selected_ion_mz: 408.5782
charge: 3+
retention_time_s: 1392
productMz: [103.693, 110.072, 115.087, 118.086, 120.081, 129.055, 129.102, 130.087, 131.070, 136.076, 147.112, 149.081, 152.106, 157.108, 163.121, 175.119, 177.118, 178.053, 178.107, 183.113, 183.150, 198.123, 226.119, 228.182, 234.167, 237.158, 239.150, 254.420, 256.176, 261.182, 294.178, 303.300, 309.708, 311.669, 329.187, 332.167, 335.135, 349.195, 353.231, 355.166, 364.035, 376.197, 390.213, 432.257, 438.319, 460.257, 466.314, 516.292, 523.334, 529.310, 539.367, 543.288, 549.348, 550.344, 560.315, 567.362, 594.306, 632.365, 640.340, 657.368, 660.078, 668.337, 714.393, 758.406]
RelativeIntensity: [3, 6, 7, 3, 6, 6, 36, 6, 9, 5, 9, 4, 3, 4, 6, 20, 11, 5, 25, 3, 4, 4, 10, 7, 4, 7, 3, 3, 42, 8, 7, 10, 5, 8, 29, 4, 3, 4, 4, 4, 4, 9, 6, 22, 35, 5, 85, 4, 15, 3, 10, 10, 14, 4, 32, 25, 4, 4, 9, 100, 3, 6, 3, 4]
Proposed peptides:
- RVPLTPQEKR, firm, 99%
PTMs: none
Theoretical neutral mass: 1222.7146 Da
Precursor mass error: -1.5 ppm
Protein match: N-acetylgalactosaminyltransferase 7 (GALNT7, Q86SF2)
Position in protein: 364-373
Observed mass: 1222.713 Da
Residues whose order the peaks leave open: R1-V2, E8-K9
Peak identities:
657.37,y5+
466.31,b4+
256.18,b2+
438.32,a4+
560.32,y4+
329.19,y5++
567.36,b5+
432.26,y3+
175.12,y1+
549.35,b5-H2O+
177.12,b3++
539.37,a5+
226.12,internal-PQ
543.29,y4-NH3+
640.34,y5-NH3+
228.18,a2+
120.08,b2-NH3++
353.23,b3+
758.41,y6+
198.12,internal-PQ-CO
157.11,y1-H2O+
239.15,b2-NH3+

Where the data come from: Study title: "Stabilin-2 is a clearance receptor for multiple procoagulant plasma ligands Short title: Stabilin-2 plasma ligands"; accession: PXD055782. Source organism: Homo sapiens. Experimental condition: material: cultured cells incubated with human plasma; treatment: human plasma and biotin (TurboID proximity labeling); extract: streptavidin pull-down of biotinylated proteins. Enzyme: trypsin. Mass spectrometer Q Exactive, fragmentation HCD.